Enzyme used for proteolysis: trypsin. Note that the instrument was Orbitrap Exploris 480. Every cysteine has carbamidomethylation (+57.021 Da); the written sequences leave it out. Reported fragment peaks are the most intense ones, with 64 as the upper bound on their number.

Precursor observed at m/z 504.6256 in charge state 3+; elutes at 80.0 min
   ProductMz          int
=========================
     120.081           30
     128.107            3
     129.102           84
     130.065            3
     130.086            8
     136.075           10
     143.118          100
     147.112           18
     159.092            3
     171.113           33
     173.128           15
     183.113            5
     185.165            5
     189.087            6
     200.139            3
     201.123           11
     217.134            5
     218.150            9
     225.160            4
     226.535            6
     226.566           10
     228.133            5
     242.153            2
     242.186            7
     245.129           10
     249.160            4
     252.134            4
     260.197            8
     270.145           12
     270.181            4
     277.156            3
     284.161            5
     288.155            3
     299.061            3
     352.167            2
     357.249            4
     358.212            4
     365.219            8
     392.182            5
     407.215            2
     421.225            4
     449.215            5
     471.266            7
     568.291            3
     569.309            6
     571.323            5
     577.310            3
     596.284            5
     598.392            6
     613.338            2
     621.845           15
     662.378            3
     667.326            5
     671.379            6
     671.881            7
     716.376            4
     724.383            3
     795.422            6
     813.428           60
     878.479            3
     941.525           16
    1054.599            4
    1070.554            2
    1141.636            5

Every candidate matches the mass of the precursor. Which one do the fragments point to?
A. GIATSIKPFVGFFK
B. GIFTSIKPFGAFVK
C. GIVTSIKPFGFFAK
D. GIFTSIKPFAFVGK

C, i.e. GIVTSIKPFGFFAK.

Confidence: 99%
Explained peaks: 120.081 (immonium F), 129.102 (y1-H2O), 130.086 (y1-NH3), 143.118 (a2), 147.112 (y1), 171.113 (b2), 183.113 (y3 2+), 189.087 (int. TS), 200.139 (y2-H2O), 201.123 (y2-NH3), 217.134 (int. PF-CO), 218.150 (y2), 242.186 (a3), 245.129 (int. PF), 270.145 (int. VTS-H2O), 270.181 (b3), 288.155 (int. VTS), 352.167 (int. FGF), 365.219 (y3), 407.215 (y7 2+), 449.215 (int. PFGF), 471.266 (y8 2+), 569.309 (y5), 571.323 (y10 2+), 596.284 (int. PFGFF), 613.338 (y11-NH3 2+), 621.845 (y11 2+), 662.378 (y12-H2O 2+), 667.326 (int. PFGFFA), 671.379 (y12 2+), 671.881 (y12 2+ isotope), 716.376 (y6), 813.428 (y7), 941.525 (y8), 1054.599 (y9), 1141.636 (y10)